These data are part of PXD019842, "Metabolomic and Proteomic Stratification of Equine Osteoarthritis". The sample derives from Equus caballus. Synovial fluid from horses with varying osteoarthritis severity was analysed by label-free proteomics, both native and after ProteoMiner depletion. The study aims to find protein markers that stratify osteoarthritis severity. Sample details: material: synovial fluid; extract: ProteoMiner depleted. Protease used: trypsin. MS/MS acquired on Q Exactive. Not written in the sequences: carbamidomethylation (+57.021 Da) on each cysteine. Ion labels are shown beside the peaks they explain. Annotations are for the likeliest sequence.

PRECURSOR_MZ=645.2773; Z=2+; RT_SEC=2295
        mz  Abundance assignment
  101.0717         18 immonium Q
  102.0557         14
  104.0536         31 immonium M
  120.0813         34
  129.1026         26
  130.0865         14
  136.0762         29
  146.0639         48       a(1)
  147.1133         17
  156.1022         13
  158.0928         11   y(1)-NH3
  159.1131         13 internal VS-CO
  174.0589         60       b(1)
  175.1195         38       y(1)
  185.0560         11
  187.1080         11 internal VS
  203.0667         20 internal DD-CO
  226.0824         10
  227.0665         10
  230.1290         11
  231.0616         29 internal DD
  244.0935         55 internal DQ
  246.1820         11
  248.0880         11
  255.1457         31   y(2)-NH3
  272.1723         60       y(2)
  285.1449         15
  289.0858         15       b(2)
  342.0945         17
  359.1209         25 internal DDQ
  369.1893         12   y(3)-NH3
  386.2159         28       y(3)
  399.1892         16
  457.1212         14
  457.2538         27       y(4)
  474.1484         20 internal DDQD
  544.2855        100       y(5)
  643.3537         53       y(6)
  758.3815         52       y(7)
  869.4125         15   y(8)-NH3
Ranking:
1. [+42.0106]-MDDQDVSANPR 99%
Mods: acetylation on the N-terminus | Precursor error: +3.6 ppm | Explained intensity: 74% | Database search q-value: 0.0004 | Source protein: ATP-dependent 6-phosphofructokinase (PFKP, A0A3Q2H4G7) | Location: 1-11 | Observed mass: 1288.540 Da | Order not fixed by the main ion series: D3-Q4